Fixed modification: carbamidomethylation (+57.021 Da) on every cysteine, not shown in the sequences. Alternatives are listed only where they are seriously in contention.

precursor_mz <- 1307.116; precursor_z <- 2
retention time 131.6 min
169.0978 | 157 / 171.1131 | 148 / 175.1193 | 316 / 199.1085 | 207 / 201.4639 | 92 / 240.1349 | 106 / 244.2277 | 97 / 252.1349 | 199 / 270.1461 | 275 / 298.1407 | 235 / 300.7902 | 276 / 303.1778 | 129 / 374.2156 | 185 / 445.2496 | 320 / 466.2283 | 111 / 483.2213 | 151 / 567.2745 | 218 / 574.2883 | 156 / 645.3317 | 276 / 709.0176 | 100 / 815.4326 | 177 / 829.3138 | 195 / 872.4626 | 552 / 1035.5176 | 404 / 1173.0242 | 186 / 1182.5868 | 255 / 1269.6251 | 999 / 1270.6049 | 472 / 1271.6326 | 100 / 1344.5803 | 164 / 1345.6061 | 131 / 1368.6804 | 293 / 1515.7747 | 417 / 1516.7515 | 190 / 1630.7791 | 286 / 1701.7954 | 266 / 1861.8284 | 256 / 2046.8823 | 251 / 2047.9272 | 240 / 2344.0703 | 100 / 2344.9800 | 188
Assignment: TPAPAEGQCADFVSFYGGLAEAAQR (confidence 90%)
Modified residues: only the fixed ones
Chemical formula: C114H169N31O38S
Calculated mass: 2612.1966 Da
Share of listed intensity explained: 75%
Bonds covered: 19 of 24
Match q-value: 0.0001
Source protein: Malonyl-CoA decarboxylase, mitochondrial (Mlycd, Q920F5)
Protein positions: 59-83
Protein's organism: Rattus norvegicus
Peak identities: 169.0978 [internal PA]; 171.1131 [a2]; 175.1193 [y1]; 199.1085 [b2]; 240.1349 [internal APA]; 252.1349 [b3-18]; 270.1461 [b3]; 298.1407 [internal PAE]; 303.1778 [y2]; 374.2156 [y3]; 445.2496 [y4]; 466.2283 [internal PAPAE]; 483.2213 [internal PAEGQ]; 567.2745 [b6]; 574.2883 [y5]; 645.3317 [y6]; 815.4326 [y8]; 872.4626 [y9]; 1035.5176 [y10]; 1182.5868 [y11]; 1269.6251 [y12]; 1344.5803 [b13]; 1368.6804 [y13]; 1515.7747 [y14]; 1630.7791 [y15]; 1701.7954 [y16]; 1861.8284 [y17]; 2344.0703 [y22]

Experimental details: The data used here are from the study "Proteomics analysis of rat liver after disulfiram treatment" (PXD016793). The sample was sourced from Rattus norvegicus. Conditions of this sample: strain: Sprague-Dawley; material: liver; treatment: disulfiram; dose: 100 mg/kg body weight; medium: standard diet; time: 12 weeks. The proteins underwent trypsin digestion. The fragmentation method was HCD, and the measurements were made on Q Exactive.